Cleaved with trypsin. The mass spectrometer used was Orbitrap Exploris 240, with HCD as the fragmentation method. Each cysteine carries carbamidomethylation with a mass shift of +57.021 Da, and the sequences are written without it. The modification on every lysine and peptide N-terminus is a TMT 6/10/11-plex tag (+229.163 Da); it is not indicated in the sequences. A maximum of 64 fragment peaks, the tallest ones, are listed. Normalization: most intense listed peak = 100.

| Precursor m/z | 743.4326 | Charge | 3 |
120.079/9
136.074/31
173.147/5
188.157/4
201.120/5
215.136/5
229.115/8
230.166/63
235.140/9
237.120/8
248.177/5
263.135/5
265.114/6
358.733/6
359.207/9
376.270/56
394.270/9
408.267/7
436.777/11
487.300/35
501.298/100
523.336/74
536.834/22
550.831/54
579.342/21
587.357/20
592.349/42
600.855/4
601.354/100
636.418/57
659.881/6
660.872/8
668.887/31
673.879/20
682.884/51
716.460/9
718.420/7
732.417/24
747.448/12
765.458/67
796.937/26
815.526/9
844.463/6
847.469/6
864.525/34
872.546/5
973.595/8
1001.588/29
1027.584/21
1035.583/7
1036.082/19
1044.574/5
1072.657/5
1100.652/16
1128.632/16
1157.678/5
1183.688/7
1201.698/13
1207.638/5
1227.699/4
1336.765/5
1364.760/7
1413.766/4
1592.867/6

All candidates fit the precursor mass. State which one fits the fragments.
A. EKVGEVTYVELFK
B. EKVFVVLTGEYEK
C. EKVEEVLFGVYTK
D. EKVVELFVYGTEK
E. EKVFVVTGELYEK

Option: A; peptide: EKVGEVTYVELFK. Matched fragment ions of the b and y series: 27 for A, 7 for B, 7 for C, 7 for D and 7 for E.

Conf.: secure
Fragment ions: 120.079 [imm(F)], 136.074 [imm(Y)], 201.120 [internal VT], 229.115 [internal EV], 230.166 [cleaved tag], 235.140 [internal YV-CO], 237.120 [internal TY-CO], 263.135 [internal YV], 265.114 [internal TY], 358.733 [b2^2+], 359.207 [b1], 376.270 [y1], 408.267 [b3^2+], 436.777 [b4^2+], 501.298 [b5^2+], 523.336 [y2], 550.831 [b6^2+], 592.349 [b7-H2O^2+], 601.354 [b7^2+], 636.418 [y3], 673.879 [b8-H2O^2+], 682.884 [b8^2+], 716.460 [b2], 732.417 [b9^2+], 747.448 [y4-H2O], 765.458 [y4], 796.937 [b10^2+], 815.526 [b3], 864.525 [y5], 872.546 [b4], 973.595 [a5], 1001.588 [b5], 1027.584 [y6], 1072.657 [a6], 1100.652 [b6], 1128.632 [y7], 1183.688 [b7-H2O], 1201.698 [b7], 1227.699 [y8], 1336.765 [a8], 1364.760 [b8], 1413.766 [y10], 1592.867 [b10]